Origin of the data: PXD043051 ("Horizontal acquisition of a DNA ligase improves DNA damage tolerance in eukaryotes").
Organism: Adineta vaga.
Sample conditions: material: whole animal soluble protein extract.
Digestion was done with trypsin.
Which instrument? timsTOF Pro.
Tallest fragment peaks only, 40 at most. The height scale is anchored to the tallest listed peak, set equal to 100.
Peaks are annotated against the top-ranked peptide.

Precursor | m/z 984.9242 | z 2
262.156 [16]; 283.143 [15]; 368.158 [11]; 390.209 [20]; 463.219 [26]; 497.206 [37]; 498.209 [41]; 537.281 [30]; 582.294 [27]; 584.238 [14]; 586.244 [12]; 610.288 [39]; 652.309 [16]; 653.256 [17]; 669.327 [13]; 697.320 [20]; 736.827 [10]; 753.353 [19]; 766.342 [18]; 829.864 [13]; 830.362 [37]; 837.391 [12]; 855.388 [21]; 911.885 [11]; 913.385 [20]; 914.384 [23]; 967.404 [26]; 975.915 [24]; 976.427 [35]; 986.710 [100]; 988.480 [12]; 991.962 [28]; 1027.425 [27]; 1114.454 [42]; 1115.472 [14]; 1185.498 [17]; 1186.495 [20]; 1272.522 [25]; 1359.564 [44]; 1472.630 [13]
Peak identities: 262.16 y(2); 390.21 y(3); 537.28 y(4); 652.31 y(5); 753.35 y(6); 913.39 y(7); 1027.43 y(8); 1114.45 y(9); 1185.50 y(10); 1272.52 y(11); 1359.56 y(12); 1472.63 y(13); 736.83 y(13)++; 829.86 y(15)++; 368.16 b(3); 497.21 b(4); 610.29 b(5); 697.32 b(6); 855.39 b(8); 584.24 y(10)-H2O++; 766.34 b(7)-H2O; 837.39 b(8)-H2O; 283.14 a(2); 582.29 a(5); 669.33 a(6); 975.92 p-H2O++; 976.43 p-NH3++; 463.22 internal-YGEI; 1186.50 y(10) M+1
Candidate: FYGEISSASNC[Carbamidomethyl]TDFQSR
Chance of being right: 99%
Mods: carbamidomethylation on C11
Theoretical neutral mass: 1967.8320 Da
Share of listed intensity explained: 67%
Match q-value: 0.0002